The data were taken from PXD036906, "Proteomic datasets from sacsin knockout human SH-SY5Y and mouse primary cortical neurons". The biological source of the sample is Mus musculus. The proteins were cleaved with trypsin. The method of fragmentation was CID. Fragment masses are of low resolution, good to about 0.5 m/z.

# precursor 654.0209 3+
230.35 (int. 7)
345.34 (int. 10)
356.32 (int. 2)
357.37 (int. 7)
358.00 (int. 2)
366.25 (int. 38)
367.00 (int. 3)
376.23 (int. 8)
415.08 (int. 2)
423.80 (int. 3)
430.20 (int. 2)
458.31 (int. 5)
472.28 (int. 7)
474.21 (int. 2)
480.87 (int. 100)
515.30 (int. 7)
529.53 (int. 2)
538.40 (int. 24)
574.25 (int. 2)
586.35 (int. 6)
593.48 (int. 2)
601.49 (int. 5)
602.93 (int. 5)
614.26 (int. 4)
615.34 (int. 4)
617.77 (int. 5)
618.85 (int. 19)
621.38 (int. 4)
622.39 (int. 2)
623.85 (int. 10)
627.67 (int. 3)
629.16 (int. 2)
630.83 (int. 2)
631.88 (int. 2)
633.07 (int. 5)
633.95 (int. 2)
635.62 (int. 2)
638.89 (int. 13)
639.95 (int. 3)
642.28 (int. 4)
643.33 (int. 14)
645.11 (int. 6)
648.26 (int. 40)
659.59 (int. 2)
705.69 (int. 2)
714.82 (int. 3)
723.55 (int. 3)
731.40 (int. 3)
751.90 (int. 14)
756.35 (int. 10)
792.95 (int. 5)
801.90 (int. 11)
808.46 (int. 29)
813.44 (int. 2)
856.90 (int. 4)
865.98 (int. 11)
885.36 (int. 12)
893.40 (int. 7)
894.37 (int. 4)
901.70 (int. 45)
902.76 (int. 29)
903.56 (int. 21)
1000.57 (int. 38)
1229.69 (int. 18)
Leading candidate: (tmt)-DLGQIEDNDQARK(tmt) (confident, 99%)
Monoisotopic mass: 1959.0427 Da
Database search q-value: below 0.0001
Protein match: Disco interacting protein 2 homolog C (Dip2c, E9PWR4)
Location: 957-969
Protein's organism: Mus musculus
Peak identities:
230.35 (int. 7) n/a
345.34 (int. 10) b1
356.32 (int. 2) n/a
357.37 (int. 7) n/a
358.00 (int. 2) n/a
366.25 (int. 38) y4^2
367.00 (int. 3) n/a
376.23 (int. 8) y1
415.08 (int. 2) n/a
423.80 (int. 3) y5^2
430.20 (int. 2) n/a
458.31 (int. 5) b2
472.28 (int. 7) n/a
474.21 (int. 2) n/a
480.87 (int. 100) y6^2
515.30 (int. 7) n/a
529.53 (int. 2) n/a
538.40 (int. 24) y7^2
574.25 (int. 2) n/a
586.35 (int. 6) y3-17
593.48 (int. 2) n/a
601.49 (int. 5) n/a
602.93 (int. 5) y8^2
614.26 (int. 4) n/a
615.34 (int. 4) n/a
617.77 (int. 5) n/a
618.85 (int. 19) n/a
621.38 (int. 4) n/a
622.39 (int. 2) n/a
623.85 (int. 10) n/a
627.67 (int. 3) n/a
629.16 (int. 2) n/a
630.83 (int. 2) n/a
631.88 (int. 2) n/a
633.07 (int. 5) n/a
633.95 (int. 2) n/a
635.62 (int. 2) n/a
638.89 (int. 13) n/a
639.95 (int. 3) n/a
642.28 (int. 4) n/a
643.33 (int. 14) b4
645.11 (int. 6) n/a
648.26 (int. 40) precursor-18^3
659.59 (int. 2) y9^2
705.69 (int. 2) n/a
714.82 (int. 3) n/a
723.55 (int. 3) y10^2
731.40 (int. 3) y4
751.90 (int. 14) y11^2
756.35 (int. 10) b5
792.95 (int. 5) b12^2
801.90 (int. 11) n/a
808.46 (int. 29) y12^2
813.44 (int. 2) n/a
856.90 (int. 4) n/a
865.98 (int. 11) n/a
885.36 (int. 12) b6
893.40 (int. 7) n/a
894.37 (int. 4) n/a
901.70 (int. 45) n/a
902.76 (int. 29) n/a
903.56 (int. 21) n/a
1000.57 (int. 38) b7
1229.69 (int. 18) b9